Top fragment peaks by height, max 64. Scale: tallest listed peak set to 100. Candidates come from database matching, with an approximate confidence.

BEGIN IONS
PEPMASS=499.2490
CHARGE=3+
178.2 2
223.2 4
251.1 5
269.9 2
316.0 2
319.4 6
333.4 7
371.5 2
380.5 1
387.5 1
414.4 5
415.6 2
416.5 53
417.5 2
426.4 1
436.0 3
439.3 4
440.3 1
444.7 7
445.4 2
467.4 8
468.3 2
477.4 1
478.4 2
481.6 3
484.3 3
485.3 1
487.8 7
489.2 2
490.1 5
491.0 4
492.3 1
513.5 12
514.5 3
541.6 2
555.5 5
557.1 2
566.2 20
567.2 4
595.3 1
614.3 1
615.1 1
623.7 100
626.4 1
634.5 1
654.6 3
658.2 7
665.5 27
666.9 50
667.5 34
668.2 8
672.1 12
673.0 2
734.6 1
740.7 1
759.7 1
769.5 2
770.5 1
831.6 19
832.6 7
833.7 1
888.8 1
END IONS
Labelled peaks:
223.2 → a2
251.1 → b2
444.7 → y7^2+
555.5 → b9^2+
566.2 → y9^2+
623.7 → y10^2+
666.9 → y11^2+
Ranking:
* YSDEIEEDKVLR - 0.99
Modifications: none; Molecular formula: C64H102N16O25; Monoisotopic mass: 1494.7202 Da; Precursor mass error: +3.3 ppm; Share of listed intensity explained: 40%; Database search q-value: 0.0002; Neutral mass: 1494.725 Da; Residues whose order the peaks leave open: E4-I5, E6-K9, V10-R12

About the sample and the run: Species: Selaginella moellendorffii. Sample details: run type: fraction series; material: green tissue; extract: native protein extract, size exclusion chromatography; fraction: SEC fraction 04. The sample was digested using trypsin. The spectra were recorded on Orbitrap Fusion Lumos. Fragment m/z values are accurate only to about 0.5.